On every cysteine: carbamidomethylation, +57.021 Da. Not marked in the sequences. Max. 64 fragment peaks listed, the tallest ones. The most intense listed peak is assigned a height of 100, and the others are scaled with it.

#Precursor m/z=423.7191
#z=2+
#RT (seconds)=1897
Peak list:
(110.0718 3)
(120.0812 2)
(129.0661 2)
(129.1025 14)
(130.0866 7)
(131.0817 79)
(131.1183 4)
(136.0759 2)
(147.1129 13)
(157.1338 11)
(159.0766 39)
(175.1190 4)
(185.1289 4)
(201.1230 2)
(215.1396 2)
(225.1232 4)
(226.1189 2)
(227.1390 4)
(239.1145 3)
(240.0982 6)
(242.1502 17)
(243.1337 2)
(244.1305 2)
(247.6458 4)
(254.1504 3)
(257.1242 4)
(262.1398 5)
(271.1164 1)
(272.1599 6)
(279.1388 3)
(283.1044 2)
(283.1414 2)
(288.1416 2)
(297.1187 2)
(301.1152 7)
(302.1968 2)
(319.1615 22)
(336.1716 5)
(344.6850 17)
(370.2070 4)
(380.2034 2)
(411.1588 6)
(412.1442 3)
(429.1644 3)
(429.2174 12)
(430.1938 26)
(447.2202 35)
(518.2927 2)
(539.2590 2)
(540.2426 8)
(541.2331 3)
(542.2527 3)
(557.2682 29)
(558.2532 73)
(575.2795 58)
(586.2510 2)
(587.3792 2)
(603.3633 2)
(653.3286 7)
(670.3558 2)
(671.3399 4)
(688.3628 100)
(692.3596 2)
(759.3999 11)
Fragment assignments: y1 +K = 147.1129, y2 +D = 262.1398, y3 +G = 319.1615, y4 +Q = 447.2202, y5 +Q = 575.2795, y5²⁺ = 288.1416, y6 +I = 688.3628, y6²⁺ = 344.6850, y7 +A = 759.3999, y7²⁺ = 380.2034, b2 +SA = 159.0766, b3 +I = 272.1599, y1-H2O = 129.1025, y1-NH3 = 130.0866, y2-H2O = 244.1305, y4-NH3 = 430.1938, y5-H2O = 557.2682, y5-NH3 = 558.2532, y5-H2O²⁺ = 279.1388, y6-H2O = 670.3558, y6-NH3 = 671.3399, y6-NH3²⁺ = 336.1716, b3-H2O = 254.1504, a2 = 131.0817, int(AI-CO) = 157.1338, int(AI) = 185.1289, int(IQ) = 242.1502, int(QQ) = 257.1242, int(QGD) = 301.1152, int(IQQ) = 370.2070
Ranked matches:
* SAIQQGDK | 99%
Mods: none
Calculated mass: 845.4243 Da
Precursor mass error: -0.8 ppm
Intensity explained: 84%
Bond coverage: 7 of 7
Protein: Fanconi anemia group M protein (FANCM, Q8IYD8)
Location: 432-439
Order not fixed by the main ion series: none

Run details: Sample species: Homo sapiens. Acquired with HCD fragmentation.